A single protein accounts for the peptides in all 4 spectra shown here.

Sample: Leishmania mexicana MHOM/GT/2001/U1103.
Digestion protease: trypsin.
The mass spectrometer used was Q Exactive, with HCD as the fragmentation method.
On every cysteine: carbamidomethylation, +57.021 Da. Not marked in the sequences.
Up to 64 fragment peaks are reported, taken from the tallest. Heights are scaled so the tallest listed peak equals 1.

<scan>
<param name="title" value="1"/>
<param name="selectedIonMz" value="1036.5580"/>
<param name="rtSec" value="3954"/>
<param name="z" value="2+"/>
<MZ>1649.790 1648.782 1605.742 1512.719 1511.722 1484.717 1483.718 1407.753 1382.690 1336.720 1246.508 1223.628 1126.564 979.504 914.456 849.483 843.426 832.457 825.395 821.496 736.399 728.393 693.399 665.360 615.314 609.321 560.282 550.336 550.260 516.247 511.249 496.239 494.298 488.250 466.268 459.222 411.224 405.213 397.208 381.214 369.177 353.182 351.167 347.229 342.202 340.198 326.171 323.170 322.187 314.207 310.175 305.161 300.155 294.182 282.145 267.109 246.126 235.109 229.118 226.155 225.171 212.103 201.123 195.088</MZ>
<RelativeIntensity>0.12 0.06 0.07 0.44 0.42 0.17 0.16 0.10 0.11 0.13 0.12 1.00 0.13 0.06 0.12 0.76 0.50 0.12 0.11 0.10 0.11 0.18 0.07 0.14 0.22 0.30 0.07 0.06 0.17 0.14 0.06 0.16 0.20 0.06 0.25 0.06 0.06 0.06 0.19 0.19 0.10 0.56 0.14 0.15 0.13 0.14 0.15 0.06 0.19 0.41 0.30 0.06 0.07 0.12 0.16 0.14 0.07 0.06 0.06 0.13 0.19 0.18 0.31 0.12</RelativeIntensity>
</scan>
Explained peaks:
226.155,b2
282.145,int(PPS)
300.155,int(LDA)
310.175,y2
322.187,b3-18
323.170,b3-17
326.171,int(PLD)
340.198,b3
369.177,int(PPSS)
381.214,y3
397.208,int(PLDA)
496.239,y4
516.247,int(PPSSF)
550.336,b5
609.321,y5
615.314,int(PPSSFV)
665.360,b6
736.399,b7
832.457,b8-17
849.483,b8
1223.628,y11
1336.720,y12
1407.753,y13
Assignment: KPNPLDALPPSSFVLDAYK, near certain, 99%

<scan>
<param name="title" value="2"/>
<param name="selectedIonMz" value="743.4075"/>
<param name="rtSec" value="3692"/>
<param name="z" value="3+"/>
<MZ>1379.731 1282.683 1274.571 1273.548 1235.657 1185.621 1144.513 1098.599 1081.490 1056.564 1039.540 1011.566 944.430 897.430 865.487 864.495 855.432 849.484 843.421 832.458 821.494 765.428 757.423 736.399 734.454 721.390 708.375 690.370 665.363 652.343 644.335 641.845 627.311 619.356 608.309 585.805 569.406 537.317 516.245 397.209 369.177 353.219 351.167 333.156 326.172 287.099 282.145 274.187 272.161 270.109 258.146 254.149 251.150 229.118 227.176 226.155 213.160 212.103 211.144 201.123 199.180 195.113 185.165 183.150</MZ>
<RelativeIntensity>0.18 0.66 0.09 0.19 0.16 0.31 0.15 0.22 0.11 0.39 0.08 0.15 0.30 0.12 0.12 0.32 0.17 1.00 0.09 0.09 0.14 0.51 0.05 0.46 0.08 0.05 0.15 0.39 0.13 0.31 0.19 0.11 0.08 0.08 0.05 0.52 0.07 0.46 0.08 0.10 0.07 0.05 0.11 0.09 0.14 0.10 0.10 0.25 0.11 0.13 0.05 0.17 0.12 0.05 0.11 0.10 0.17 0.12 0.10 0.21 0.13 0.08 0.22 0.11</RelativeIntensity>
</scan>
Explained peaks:
183.150,int(PL-28)
185.165,int(VL-28)
195.113,int(PP)
201.123,int(LD-28)
211.144,int(PL)
212.103,int(PN)
213.160,int(VL)
226.155,b2
229.118,int(LD)
282.145,int(PPS)
326.172,int(PLD)
369.177,int(PPSS)
397.209,int(PLDA)
516.245,int(PPSSF)
537.317,y4
608.309,int(PNPLDA)
641.845,y11^2+
652.343,y5
665.363,b6
690.370,y12^2+
736.399,b7
765.428,y6
821.494,a8
832.458,b8-17
849.484,b8
864.495,y7
1011.566,y8
1098.599,y9
1185.621,y10
1282.683,y11
1379.731,y12
Assignment: KPNPLDALPPSSFVLDAYKR, near certain, 99%

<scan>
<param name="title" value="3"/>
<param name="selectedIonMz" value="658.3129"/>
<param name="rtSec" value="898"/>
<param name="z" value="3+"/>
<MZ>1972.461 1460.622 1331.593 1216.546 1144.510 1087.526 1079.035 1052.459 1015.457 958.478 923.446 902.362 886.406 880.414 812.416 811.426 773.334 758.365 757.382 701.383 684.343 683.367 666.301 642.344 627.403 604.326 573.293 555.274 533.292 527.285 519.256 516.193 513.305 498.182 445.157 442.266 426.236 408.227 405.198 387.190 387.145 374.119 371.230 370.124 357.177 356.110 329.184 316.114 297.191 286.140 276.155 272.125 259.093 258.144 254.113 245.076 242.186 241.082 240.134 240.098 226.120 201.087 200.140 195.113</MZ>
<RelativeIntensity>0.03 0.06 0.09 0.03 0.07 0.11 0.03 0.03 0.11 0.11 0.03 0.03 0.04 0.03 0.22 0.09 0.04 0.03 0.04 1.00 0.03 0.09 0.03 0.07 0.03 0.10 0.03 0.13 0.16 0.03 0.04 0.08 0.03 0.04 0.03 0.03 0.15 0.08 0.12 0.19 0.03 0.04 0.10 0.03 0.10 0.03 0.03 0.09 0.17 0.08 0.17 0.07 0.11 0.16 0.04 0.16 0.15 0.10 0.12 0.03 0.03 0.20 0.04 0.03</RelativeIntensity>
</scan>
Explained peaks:
200.140,int(AK)
201.087,int(EA)
226.120,int(QP)
241.082,int(EE-18)
242.186,b2
245.076,int(ED)
254.113,int(EAA-18)
258.144,y2-18
259.093,int(EE)
272.125,int(EAA)
276.155,y2
297.191,int(PAK)
316.114,int(AED)
329.184,int(KEA)
356.110,int(EDE-18)
371.230,b3
374.119,int(EDE)
387.190,y3-18
405.198,y3
426.236,int(PAKE)
442.266,b4
445.157,int(AEDE)
513.305,b5
516.193,int(EEEQ)
533.292,y4
555.274,int(PAKEE)
604.326,y5
642.344,b6
666.301,y11^2+
683.367,y6-18
701.383,y6
757.382,b7
811.426,y7-18
812.416,y7-17
886.406,b8
958.478,y8
1015.457,b9
1087.526,y9
1144.510,b10
1331.593,y11
1460.622,y12
Assignment: LKEAAEDEEEQPAKEEK, very likely, 90%

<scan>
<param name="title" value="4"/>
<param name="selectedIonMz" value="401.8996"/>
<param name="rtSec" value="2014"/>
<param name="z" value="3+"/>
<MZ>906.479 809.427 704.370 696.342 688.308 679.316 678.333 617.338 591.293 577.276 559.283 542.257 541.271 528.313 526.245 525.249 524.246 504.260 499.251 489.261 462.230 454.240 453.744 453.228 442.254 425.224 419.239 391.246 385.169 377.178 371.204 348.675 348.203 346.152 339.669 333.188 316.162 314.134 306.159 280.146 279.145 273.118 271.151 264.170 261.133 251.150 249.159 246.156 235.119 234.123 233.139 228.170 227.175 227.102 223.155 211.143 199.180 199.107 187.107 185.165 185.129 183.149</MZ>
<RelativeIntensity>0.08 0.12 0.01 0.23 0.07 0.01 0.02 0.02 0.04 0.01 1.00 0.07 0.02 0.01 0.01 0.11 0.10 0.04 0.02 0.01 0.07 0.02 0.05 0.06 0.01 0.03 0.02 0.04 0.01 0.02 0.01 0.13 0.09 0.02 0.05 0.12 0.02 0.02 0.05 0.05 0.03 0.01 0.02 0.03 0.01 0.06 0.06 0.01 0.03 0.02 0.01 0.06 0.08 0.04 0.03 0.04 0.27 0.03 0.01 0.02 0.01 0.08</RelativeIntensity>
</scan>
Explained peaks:
183.149,int(PL-28)
185.129,int(LA)
199.107,int(PE-28)
199.180,a2
211.143,int(PL)
223.155,int(LH-28)
227.102,int(PE)
227.175,b2
235.119,int(HP)
246.156,y2
251.150,int(LH)
280.146,y5^2+
314.134,int(PES)
316.162,y3-17
333.188,y3
339.669,y6-18^2+
348.203,int(PLH)
348.675,y6^2+
385.169,int(PESA)
419.239,int(APLH)
453.744,y8^2+
462.230,y4
489.261,y9^2+
541.271,y5-18
542.257,y5-17
559.283,y5
678.333,y6-18
679.316,y6-17
696.342,y6
809.427,y7
906.479,y8
Assignment: LLAPLHPESAR, near certain, 99%

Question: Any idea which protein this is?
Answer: Elongation factor-1 gamma (LMXM_09_0970, E9AMU9).

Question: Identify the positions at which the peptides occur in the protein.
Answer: LLAPLHPESAR (5-15), LKEAAEDEEEQPAKEEK (231-247), KPNPLDALPPSSFVLDAYK (248-266), KPNPLDALPPSSFVLDAYKR (248-267).

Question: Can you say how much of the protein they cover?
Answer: They cover 12% of the protein, 48 of its 404 residues.